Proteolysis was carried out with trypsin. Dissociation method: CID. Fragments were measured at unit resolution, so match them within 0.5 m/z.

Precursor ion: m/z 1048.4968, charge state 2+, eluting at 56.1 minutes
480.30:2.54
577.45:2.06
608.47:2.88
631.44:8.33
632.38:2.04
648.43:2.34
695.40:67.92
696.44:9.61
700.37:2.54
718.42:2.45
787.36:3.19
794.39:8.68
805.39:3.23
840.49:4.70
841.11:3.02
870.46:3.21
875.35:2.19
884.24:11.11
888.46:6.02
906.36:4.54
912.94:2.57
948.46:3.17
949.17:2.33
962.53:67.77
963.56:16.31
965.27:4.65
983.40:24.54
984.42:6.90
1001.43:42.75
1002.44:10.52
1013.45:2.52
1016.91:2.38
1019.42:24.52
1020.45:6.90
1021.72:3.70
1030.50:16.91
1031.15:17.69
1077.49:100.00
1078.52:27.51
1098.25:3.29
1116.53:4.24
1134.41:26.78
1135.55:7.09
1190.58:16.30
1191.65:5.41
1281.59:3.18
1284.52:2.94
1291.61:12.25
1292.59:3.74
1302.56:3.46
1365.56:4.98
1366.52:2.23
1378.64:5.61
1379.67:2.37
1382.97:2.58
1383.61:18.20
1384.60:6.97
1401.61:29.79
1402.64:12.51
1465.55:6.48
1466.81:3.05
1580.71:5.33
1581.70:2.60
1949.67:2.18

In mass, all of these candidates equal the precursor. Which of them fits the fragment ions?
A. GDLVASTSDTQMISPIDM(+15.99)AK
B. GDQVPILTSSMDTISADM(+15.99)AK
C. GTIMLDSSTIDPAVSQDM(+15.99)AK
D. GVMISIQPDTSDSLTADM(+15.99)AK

Candidate C. Number of matched b and y ions: 7 for A, 5 for B, 21 for C and 3 for D.

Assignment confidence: 99%
Fragment ions: y4 = 480.30, y5 = 608.47, b6 = 631.44, b6 M+1 = 632.38, y6 = 695.40, y6 M+1 = 696.44, b7-H2O = 700.37, b7 = 718.42, b8-H2O = 787.36, y7 = 794.39, b8 = 805.39, b9-H2O = 888.46, b9 = 906.36, y17(2+) = 912.94, y9 = 962.53, y9 M+1 = 963.56, b10-H2O = 1001.43, b10-H2O M+1 = 1002.44, b10 = 1019.42, b10 M+1 = 1020.45, y10 = 1077.49, y10 M+1 = 1078.52, b11-H2O = 1116.53, b11 = 1134.41, b11 M+1 = 1135.55, y11 = 1190.58, y11 M+1 = 1191.65, b13-H2O = 1284.52, y12 = 1291.61, y12 M+1 = 1292.59, b13 = 1302.56, y13 = 1378.64, y13 M+1 = 1379.67, b14-H2O = 1383.61, b14-H2O M+1 = 1384.60, b14 = 1401.61, b14 M+1 = 1402.64, y14 = 1465.55, y15 = 1580.71, y15 M+1 = 1581.70